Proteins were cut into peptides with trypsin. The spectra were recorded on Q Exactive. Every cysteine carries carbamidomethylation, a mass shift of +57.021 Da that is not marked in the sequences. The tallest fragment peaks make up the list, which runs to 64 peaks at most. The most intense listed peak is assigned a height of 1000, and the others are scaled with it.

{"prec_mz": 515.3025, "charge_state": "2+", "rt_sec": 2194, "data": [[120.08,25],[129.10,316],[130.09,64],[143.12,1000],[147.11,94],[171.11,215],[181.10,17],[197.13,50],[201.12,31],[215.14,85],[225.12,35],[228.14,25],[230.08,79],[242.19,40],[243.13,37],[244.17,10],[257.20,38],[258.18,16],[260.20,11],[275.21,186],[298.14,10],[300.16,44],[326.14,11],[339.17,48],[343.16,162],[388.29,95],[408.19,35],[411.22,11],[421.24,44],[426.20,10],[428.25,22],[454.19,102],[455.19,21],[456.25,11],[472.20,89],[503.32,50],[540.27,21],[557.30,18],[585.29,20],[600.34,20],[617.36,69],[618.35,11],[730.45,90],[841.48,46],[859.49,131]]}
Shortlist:
- GIELNDIKK (secure)
Mods: none
Elemental formula: C45H80N12O15
Monoisotopic mass: 1028.5866 Da
Mass error: +3.7 ppm
Matched intensity: 86%
Bonds covered: 7 of 8
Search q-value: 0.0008
Observed mass: 1028.590 Da
Order not fixed by the main ion series: G1-I2
Peak identities: 129.10 (y_1-H2O) | 130.09 (y_1-NH3) | 143.12 (a_2) | 147.11 (y_1) | 171.11 (b_2) | 215.14 (int(IE-CO)) | 225.12 (int(IE-H2O)) | 228.14 (int(LN)) | 230.08 (int(ND)) | 242.19 (int(IK)) | 243.13 (int(IE)) | 257.20 (y_2-H2O) | 258.18 (y_2-NH3) | 275.21 (y_2) | 300.16 (b_3) | 343.16 (int(LND)) | 388.29 (y_3) | 421.24 (y_7-H2O^2+) | 456.25 (int(LNDI)) | 472.20 (int(ELND)) | 503.32 (y_4) | 600.34 (y_5-NH3) | 617.36 (y_5) | 730.45 (y_6) | 841.48 (y_7-H2O) | 859.49 (y_7)